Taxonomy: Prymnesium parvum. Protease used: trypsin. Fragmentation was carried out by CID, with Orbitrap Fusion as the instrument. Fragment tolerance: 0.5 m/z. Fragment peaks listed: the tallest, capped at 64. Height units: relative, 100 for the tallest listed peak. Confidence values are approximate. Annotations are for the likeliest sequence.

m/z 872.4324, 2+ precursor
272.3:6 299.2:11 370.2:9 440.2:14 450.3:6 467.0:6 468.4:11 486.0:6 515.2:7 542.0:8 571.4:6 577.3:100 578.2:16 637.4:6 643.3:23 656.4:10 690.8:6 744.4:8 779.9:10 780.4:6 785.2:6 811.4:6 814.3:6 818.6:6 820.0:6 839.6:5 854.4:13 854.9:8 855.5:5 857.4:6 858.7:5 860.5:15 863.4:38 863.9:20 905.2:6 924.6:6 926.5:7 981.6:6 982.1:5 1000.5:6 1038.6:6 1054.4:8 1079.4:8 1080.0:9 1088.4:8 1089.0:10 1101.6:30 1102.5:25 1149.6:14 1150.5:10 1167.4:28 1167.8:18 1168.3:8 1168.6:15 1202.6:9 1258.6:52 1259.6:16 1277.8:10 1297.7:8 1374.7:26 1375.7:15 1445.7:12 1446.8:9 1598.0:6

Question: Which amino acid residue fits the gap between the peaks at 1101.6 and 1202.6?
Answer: The residue mass of threonine (T) is 101.0, which matches the gap of 101.0.

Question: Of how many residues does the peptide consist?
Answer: It contains 16 residues.

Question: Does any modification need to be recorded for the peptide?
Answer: No, there is none to report.

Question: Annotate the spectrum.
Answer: [(577.3, "y4"), (863.4, "precursor-H2O++"), (1101.6, "y9"), (1374.7, "y12"), (1102.5, "y9 M+1"), (643.3, "b7"), (578.2, "y4 M+1"), (1375.7, "y12 M+1"), (1149.6, "b12-H2O"), (1445.7, "y13"), (299.2, "b3"), (779.9, "y14++"), (1150.5, "b12-H2O M+1"), (1202.6, "y10"), (370.2, "b4"), (1446.8, "y13 M+1"), (1054.4, "b11"), (926.5, "b10"), (818.6, "y6"), (811.4, "b9")]

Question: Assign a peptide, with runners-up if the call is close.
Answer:
1) NALAGDTPADQIPFWK (confidence 99%)

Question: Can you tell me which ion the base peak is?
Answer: Ion y4 is the peak at m/z 577.3: the last 4 residues (PFWK), charge 1+.